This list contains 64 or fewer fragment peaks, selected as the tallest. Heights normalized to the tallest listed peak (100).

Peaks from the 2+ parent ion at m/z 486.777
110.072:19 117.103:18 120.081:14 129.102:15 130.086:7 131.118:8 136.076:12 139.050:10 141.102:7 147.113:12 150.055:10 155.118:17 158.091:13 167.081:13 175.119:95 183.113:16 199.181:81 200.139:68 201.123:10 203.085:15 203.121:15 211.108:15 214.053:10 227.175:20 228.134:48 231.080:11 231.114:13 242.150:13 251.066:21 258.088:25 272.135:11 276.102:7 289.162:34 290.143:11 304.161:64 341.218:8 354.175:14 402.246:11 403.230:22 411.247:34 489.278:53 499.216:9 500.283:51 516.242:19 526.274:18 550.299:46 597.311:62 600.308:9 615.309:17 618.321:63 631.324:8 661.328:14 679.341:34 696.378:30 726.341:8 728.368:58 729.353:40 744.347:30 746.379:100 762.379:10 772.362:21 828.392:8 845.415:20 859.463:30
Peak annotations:
175.119: y1 +R
289.162: y3 +GG
402.246: y4 +L
489.278: y5 +S
618.321: y6 +E
746.379: y7 +Q
859.463: y8 +L
227.175: b2 +IL
158.091: y1-17
272.135: y3-17
600.308: y6-18
728.368: y7-18
729.353: y7-17
199.181: a2
228.134: LGG internal
Sequence: ILQESLGGR
Assignment confidence: almost certain
Could also be: none found
Formula: C41H73N13O14
Theoretical neutral mass: 971.5400 Da
Explained intensity: 41%
Backbone bonds with an ion: 7 of 8
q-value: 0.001
Observed mass: 971.539 Da
Residues whose order the peaks leave open: none

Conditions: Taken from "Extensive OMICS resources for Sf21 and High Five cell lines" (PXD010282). Organisms in this study: Spodoptera frugiperda and Trichoplusia ni. Conditions of this sample: strain: Sf21; material: cells; extract: tryptic peptides, high pH reversed-phase prefractionated; method: MaxQuant Andromeda peak list, HCD FTMS. Protease: trypsin. Peaks come from MaxQuant's processed lists, in which most multiply charged fragments are given as 1+.